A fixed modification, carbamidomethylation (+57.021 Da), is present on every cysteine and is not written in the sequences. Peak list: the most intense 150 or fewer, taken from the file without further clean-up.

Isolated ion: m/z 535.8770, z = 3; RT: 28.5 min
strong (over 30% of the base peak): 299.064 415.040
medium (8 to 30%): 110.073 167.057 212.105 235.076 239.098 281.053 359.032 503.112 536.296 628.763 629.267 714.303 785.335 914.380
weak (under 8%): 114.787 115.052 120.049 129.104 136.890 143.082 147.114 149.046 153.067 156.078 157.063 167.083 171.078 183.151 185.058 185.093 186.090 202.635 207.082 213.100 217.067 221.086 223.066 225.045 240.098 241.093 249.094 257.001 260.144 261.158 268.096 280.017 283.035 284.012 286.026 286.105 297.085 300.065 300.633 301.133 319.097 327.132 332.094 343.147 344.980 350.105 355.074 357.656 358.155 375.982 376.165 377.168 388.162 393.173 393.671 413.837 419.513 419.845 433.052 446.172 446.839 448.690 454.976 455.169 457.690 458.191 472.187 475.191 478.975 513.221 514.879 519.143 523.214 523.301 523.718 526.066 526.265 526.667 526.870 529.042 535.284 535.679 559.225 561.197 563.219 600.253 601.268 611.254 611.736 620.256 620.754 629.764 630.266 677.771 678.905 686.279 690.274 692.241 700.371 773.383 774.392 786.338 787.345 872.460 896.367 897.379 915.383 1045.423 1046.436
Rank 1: M[+15.9949]SDPNMEANSHYGH
Estimated confidence: near certain, 99%
Calculated monoisotopic mass: 1604.5984 Da | Explained intensity: 36% | Bonds covered: 11 of 13 | Source protein: Platelet endothelial cell adhesion molecule (PECAM1, P16284) | Residues: 652-665 | Species: Homo sapiens | Residues whose order the peaks leave open: M1-S2, P4-N5
Ions assigned: 110.07 is H immonium | 120.05 is a1 | 156.08 is y1 | 171.08 is b2-CH4SO | 207.08 is a2 | 213.10 is y2 | 217.07 is b2-H2O | 235.08 is b2 | 286.11 is b3-CH4SO | 300.63 is y5++ | 301.13 is y5++ isotope | 327.13 is internal DPN | 332.09 is b3-H2O | 343.15 is internal PNM | 350.11 is b3 | 357.66 is y6++ | 358.16 is y3-H2O | 376.17 is y3 | 377.17 is y3 isotope | 388.16 is internal SHY | 393.17 is y7++ | 419.51 is y11+++ | 419.85 is y11+++ isotope | 446.17 is internal NMEA | 448.69 is y8-H2O++ | 457.69 is y8++ | 458.19 is y8++ isotope | 472.19 is internal PNME | 513.22 is y4 | 523.21 is y9++ | 523.72 is y9++ isotope | 561.20 is b5 | 600.25 is y5 | 620.26 is y11-NH3++ | 620.75 is y11-NH3++ isotope | 628.76 is y11++ | 629.27 is y11++ isotope | 629.76 is y11++ 2nd isotope | 630.27 is y11++ 3rd isotope | 677.77 is y12-NH3++ | 686.28 is y12++ | 692.24 is b6 | 714.30 is y6 | 785.34 is y7 | 786.34 is y7 isotope | 787.35 is y7 2nd isotope | 896.37 is y8-H2O | 914.38 is y8 | 915.38 is y8 isotope | 1045.42 is y9

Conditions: Taxon: Homo sapiens. Acquired with HCD fragmentation.